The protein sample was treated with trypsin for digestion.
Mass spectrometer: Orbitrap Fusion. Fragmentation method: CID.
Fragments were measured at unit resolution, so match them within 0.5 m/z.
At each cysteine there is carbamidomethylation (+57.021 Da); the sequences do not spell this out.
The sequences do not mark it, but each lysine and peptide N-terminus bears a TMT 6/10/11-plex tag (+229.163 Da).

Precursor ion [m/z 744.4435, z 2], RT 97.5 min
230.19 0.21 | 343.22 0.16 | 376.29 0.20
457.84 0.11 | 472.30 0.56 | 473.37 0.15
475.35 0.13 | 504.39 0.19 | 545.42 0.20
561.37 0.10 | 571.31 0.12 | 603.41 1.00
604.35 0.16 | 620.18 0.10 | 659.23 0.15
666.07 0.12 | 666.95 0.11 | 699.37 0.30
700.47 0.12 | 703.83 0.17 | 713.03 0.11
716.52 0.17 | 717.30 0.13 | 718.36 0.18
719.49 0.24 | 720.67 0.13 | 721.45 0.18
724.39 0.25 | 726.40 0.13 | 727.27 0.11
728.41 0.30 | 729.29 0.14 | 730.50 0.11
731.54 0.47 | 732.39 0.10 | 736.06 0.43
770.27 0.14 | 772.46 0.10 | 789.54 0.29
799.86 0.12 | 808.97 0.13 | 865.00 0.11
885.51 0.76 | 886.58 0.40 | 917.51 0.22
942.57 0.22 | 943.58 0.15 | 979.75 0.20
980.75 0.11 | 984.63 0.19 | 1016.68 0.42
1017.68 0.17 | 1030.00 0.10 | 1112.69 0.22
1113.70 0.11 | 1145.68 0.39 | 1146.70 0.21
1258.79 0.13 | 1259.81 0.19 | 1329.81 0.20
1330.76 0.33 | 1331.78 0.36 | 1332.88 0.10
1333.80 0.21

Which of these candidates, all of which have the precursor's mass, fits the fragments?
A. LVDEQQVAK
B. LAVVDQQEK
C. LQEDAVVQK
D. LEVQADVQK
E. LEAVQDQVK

Candidate D, LEVQADVQK.

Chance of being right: 99%
Explained peaks:
y3	603.41
b6	885.51
b2	472.30
y7	1016.68
b6 13C	886.58
y8	1145.68
b4	699.37
y5	789.54
b8	1112.69
y6	917.51
y8 13C	1146.70
y1	376.29
y2	504.39
b7	984.63
y4	718.36
y7 13C	1017.68
b1	343.22
y3 13C	604.35
b2 13C	473.37
b3	571.31
b8 13C	1113.70
y5-NH3	772.46